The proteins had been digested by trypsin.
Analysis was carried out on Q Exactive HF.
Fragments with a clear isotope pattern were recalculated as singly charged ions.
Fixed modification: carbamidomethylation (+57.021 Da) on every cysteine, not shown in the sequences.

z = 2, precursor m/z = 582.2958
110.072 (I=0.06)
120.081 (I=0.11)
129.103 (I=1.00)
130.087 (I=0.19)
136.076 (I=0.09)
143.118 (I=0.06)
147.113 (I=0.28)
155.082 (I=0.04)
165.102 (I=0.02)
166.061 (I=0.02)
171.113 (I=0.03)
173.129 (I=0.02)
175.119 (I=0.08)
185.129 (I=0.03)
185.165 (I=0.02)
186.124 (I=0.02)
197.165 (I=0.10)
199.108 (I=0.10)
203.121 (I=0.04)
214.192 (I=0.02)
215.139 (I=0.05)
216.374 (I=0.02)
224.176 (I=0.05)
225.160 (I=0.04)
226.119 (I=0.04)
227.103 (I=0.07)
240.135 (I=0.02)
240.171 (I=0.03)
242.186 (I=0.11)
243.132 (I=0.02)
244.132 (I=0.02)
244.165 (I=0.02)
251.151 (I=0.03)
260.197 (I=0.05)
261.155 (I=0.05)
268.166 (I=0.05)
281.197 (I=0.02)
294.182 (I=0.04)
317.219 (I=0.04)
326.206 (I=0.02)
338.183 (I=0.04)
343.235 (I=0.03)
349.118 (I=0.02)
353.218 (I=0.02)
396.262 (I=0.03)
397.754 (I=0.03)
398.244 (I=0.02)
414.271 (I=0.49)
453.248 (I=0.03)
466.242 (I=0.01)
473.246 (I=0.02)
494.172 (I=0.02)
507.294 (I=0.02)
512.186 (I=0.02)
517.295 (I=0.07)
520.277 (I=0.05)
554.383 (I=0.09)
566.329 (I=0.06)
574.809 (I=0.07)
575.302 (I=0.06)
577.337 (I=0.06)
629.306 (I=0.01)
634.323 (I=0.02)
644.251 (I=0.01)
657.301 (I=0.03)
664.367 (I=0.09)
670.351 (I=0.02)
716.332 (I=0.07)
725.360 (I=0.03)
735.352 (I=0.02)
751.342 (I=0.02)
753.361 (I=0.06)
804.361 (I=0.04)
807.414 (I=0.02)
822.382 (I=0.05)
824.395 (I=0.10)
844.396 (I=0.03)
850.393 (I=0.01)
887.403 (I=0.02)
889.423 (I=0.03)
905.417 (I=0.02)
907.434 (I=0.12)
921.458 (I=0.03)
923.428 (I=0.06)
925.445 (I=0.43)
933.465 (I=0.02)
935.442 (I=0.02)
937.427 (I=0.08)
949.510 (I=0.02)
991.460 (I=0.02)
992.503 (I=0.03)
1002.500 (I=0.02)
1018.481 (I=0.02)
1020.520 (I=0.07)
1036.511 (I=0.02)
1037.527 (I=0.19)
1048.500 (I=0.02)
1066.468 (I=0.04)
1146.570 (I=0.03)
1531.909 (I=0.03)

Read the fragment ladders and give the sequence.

The neutral mass of the precursor (m/z 582.2958, 2+) is 1162.577 Da.

In the y series, reading runs from the C-terminus and begins at water plus a proton (19.018):
y1 147.113: +128.095 = K
y2 261.155: +114.042 = N
y4 507.294: +246.139 = a gap, perhaps F + V
y5 670.351: +163.057 = Y
y6 807.414: +137.063 = H
y7 921.458: +114.044 = N
The whole peptide (MH+) lies 242.13 above the last y ion, matching a gap, perhaps E + L/I, or K + N

b fragments, read from the N-terminus, starting with one proton (1.007):
b2 243.132: +242.125 = a gap, perhaps E + L/I, or K + N
b? 657.301: +414.169 = a gap of unknown composition
b? 804.361: +147.060 = F
Remainder from the last b ion to MH+ minus water: 341.21 = a gap of unknown composition

From b 804.361, y 261.155 and the neutral mass: 99.08 = V

What the steps support is <242.125>NHYFVNK; they leave the rest open.

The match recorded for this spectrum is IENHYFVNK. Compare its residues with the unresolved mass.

IE weighs 242.127, for the gap of 242.125.
Calculated mass 1162.577 Da; observed 1162.577 Da.

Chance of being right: 99%
Assigned peaks: imm. H = 110.072 | imm. F = 120.081 | y1-H2O = 129.103 | y1-NH3 = 130.087 | imm. Y = 136.076 | y1 = 147.113 | a2 = 215.139 | b2 = 243.132 | y2-NH3 = 244.132 | y2 = 261.155 | y4 = 507.294 | a5 = 629.306 | b5 = 657.301 | y5 = 670.351 | b6 = 804.361 | y6 = 807.414 | y7 = 921.458